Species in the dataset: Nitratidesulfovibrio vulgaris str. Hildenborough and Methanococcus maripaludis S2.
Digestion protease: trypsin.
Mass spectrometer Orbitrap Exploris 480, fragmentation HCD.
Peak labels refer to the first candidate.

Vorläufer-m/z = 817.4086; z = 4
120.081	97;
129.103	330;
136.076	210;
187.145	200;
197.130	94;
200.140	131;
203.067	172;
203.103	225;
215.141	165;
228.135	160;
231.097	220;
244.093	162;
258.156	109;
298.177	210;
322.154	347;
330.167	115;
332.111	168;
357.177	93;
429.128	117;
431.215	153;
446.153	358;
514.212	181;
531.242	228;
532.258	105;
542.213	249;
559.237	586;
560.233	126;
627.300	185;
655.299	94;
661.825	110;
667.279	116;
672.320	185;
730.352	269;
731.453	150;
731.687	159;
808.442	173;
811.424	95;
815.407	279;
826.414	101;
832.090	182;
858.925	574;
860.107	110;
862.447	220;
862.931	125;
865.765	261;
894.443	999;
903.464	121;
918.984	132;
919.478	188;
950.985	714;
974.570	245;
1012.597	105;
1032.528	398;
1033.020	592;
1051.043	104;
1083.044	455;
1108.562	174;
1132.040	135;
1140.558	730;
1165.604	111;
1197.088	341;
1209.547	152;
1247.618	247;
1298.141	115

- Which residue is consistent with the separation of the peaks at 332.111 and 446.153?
  The two peaks differ by 114.042; this matches asparagine (N), residue mass 114.043.

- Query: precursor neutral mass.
  A neutral mass of 3265.605 Da follows from (m/z − 1.00728) × 4.

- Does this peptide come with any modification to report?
  Yes - oxidation on M28.

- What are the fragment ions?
  136.076 [imm Y], 187.145 [LT-CO internal], 197.130 [LT-H2O internal], 200.140 [NL-CO internal], 203.067 [b2+], 203.103 [TT internal], 215.141 [LT internal], 228.135 [NL internal], 231.097 [TE internal], 244.093 [EN internal], 258.156 [y2-CH4SO+], 322.154 [y2+], 330.167 [TLD internal], 332.111 [b3+], 357.177 [ENL internal], 429.128 [b4-NH3+], 431.215 [TTLD internal], 446.153 [b4+], 531.242 [a5+], 542.213 [b5-NH3+], 559.237 [b5+], 655.299 [b6-NH3+], 661.825 [y11++], 667.279 [y5+], 672.320 [b6+], 730.352 [y12++], 815.407 [y14++], 832.090 [y22+++], 858.925 [y15++], 862.447 [y16-CH4SO++], 865.765 [y23+++], 894.443 [y16++], 903.464 [y24+++], 918.984 [y17-CH4SO++], 919.478 [y17-CH4SO++ iso1], 950.985 [y17++], 1032.528 [y18++], 1051.043 [y19-CH4SO++], 1083.044 [y19++], 1108.562 [b21++], 1132.040 [y20-NH3++], 1140.558 [y20++], 1197.088 [y21++], 1209.547 [y10+], 1247.618 [y22++], 1298.141 [y23++]

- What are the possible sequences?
  SDENLLTTLDTYLASGIHIGTQQKTEDM[Oxidation]R (confident)

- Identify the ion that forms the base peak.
  It is y16++ at m/z 894.443: the last 16 residues (ASGIHIGTQQKTEDMR), charge 2+.